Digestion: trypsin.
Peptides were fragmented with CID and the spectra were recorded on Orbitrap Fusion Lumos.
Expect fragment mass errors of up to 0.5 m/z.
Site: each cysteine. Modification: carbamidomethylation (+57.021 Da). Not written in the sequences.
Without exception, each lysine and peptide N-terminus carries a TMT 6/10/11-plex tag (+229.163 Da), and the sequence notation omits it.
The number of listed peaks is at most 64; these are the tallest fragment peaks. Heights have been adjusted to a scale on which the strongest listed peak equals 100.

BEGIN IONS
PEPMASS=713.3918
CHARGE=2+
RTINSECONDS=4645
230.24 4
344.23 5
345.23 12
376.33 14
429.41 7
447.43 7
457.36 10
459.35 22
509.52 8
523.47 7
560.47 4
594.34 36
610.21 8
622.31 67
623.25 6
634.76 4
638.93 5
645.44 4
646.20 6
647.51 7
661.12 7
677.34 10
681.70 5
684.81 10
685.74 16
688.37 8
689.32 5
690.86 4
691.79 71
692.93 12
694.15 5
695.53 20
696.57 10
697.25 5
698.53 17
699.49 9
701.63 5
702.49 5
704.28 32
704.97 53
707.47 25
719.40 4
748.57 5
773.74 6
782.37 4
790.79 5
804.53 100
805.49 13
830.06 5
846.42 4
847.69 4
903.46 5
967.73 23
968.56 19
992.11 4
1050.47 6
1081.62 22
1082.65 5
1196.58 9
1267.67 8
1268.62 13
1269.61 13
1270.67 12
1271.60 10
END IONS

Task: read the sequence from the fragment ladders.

Precursor m/z 713.3918 at 2+ works out to 1424.769 Da neutral mass.

Here is the y series, read from the C-terminus and starting from water plus a proton (19.018):
y1 376.33: +357.31 = K(+229.16)
y2 523.47: +147.14 = F
y4 707.47: +184.00 = maybe A + L/I, or P + S; order not shown
y5 804.53: +97.06 = P
y6 967.73: +163.20 = Y
y7 1081.62: +113.89 = N
From the last y ion up to MH+: 344.16 = D with the terminal +229.16

b series read N-terminus first; origin at a proton (1.007):
b1 345.23: +344.22 = D with the terminal +229.16
b2 459.35: +114.12 = N
b3 622.31: +162.96 = Y
b4 719.40: +97.09 = P
b6 903.46: +184.06 = maybe A + L/I, or P + S; order not shown
b7 1050.47: +147.01 = F
Remaining mass between the last b ion and MH+ - H2O: 357.30 = K(+229.16)

Together the steps give DNYP[gap 184.06]FK, with each open stretch written as its mass.

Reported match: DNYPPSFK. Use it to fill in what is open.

184.06 = PS (calculated 184.085)
Whole peptide: calculated 1424.771 Da, measured 1424.769.

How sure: 0.99
Ions assigned:
y5+ 804.53
b3+ 622.31
a3+ 594.34
precursor-H2O++ 704.28
y4+ 707.47
y6+ 967.73
b2+ 459.35
y7+ 1081.62
y1+ 376.33
y5+ M+1 805.49
b1+ 345.23
y2+ 523.47
b7+ 1050.47
b3+ M+1 623.25
b6+ 903.46
y7+ M+1 1082.65
b4+ 719.40